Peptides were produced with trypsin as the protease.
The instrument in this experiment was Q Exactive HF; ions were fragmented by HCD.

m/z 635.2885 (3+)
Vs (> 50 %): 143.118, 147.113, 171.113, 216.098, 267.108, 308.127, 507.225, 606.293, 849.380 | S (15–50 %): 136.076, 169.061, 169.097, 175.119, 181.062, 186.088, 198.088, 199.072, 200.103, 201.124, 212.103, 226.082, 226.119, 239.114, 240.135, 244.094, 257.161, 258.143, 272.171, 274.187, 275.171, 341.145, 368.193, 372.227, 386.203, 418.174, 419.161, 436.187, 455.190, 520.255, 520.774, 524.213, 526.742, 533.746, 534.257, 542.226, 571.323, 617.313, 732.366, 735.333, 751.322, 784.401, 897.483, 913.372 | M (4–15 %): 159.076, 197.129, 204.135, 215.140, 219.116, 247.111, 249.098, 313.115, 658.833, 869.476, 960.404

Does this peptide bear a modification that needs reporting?
Yes, the peptide bears deamidation on Q15 and carbamidomethylation on C16.

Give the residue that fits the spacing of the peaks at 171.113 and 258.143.
The interval measures 87.030 and matches serine (S), residue mass 87.032.

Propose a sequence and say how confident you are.
VASQPNENSQNEVAQ(+0.98)C(+57.02)K (0.98)

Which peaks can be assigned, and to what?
{"a2": 143.118, "y1": 147.113, "b2": 171.113, "b3-H2O": 240.135, "b3": 258.143, "internal-PNE": 341.145, "b4-H2O": 368.193, "b4": 386.203, "y3-H2O": 418.174, "y3-NH3": 419.161, "y3": 436.187, "internal-PNEN": 455.190, "y4": 507.225, "y5": 606.293, "y6": 735.333, "y13-NH3²⁺": 751.322, "y7": 849.380, "y8-NH3": 960.404}

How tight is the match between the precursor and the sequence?
The deviation from the calculated m/z of 635.2865 is +3.1 ppm.

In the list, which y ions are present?
y1, y3, y4, y5, y6 and y7.